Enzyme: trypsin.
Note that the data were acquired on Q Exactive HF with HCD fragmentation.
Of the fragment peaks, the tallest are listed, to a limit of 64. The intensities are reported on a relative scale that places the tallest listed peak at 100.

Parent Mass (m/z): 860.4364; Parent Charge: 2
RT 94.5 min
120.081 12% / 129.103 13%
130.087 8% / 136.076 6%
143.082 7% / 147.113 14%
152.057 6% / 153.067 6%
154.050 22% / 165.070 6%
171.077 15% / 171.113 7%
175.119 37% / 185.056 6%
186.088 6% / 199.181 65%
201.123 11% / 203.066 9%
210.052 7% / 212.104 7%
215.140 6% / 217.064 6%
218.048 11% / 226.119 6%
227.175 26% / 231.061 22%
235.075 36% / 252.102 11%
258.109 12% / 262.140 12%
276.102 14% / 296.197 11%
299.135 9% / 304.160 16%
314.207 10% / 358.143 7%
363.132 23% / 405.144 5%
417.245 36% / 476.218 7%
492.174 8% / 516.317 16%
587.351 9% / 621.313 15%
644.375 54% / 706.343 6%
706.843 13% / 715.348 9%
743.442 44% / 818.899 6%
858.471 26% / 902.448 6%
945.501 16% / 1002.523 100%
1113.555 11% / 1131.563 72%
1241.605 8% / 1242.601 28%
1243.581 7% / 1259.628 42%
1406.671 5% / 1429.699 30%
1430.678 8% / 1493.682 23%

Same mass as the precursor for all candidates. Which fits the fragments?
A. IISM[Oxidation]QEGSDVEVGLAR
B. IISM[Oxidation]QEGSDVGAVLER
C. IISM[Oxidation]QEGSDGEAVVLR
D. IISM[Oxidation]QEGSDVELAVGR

The answer is IISM[Oxidation]QEGSDVGAVLER, option B.

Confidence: confident, 99%
Fragment assignments: 1002.523 is y10, 1131.563 is y11, 199.181 is a2, 644.375 is y6, 743.442 is y7, 1259.628 is y12, 175.119 is y1, 235.075 is SM[Oxidation] internal, 417.245 is y3, 1429.699 is y14-64, 1242.601 is y12-17, 858.471 is y8, 227.175 is b2, 1493.682 is y14, 363.132 is SM[Oxidation]Q internal, 945.501 is y9, 304.160 is y2, 516.317 is y4, 621.313 is y12-18(2+), 276.102 is M[Oxidation]Q internal, 258.109 is QE internal, 1113.555 is y11-18, 201.123 is IS internal, 296.197 is b3-18, 314.207 is b3, 587.351 is y5, 203.066 is SD internal, 492.174 is SM[Oxidation]QE internal, 1241.605 is y12-18, 476.218 is ISM[Oxidation]Q internal, 171.113 is AV internal, 185.056 is SD-18 internal, 217.064 is SM[Oxidation]-18 internal, 1406.671 is y13, 405.144 is M[Oxidation]QE internal